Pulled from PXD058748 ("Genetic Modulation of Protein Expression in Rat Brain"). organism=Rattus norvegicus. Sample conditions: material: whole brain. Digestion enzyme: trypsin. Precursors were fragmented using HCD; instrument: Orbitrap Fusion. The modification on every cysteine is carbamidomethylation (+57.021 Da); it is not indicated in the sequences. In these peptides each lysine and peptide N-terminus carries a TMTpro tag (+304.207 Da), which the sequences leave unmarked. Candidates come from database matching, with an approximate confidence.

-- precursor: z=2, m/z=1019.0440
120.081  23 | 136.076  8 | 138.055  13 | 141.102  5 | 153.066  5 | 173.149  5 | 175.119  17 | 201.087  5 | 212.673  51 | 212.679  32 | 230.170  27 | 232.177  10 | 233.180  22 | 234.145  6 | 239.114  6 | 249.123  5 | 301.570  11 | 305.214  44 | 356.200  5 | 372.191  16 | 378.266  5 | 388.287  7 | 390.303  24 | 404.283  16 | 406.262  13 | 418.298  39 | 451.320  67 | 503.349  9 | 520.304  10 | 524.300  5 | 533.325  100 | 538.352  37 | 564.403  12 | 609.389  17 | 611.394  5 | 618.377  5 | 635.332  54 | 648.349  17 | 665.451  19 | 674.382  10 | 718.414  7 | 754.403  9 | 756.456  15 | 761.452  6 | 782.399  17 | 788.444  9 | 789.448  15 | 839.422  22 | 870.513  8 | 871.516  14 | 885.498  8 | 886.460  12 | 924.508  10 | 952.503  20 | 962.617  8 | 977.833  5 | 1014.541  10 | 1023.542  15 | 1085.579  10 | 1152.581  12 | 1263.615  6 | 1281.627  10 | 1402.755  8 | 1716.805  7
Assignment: TNDFGLAEEFASK [0.99]
Formula: C79[13C]14H143N17[15N]4O29 | Precursor mass error: +1.1 ppm | Explained intensity: 42% | Source protein: Protein TANC1 (Tanc1, Q6F6B3) | Protein positions: 1339-1351 | Taxon: Rattus norvegicus | Precursor neutral mass: 2036.073 Da | Residues the ladder does not order: none
Labelled peaks: {"120.081": "Imm-F", "305.214": "cleaved tag", "378.266": "a1", "406.262": "b1", "451.320": "y1", "520.304": "b2", "538.352": "y2", "609.389": "y3", "635.332": "b3", "754.403": "a4", "756.456": "y4", "782.399": "b4", "839.422": "b5", "885.498": "y5", "924.508": "a6", "952.503": "b6", "1014.541": "y6", "1023.542": "b7", "1085.579": "y7", "1152.581": "b8", "1263.615": "b9-H2O", "1281.627": "b9", "1402.755": "y10"}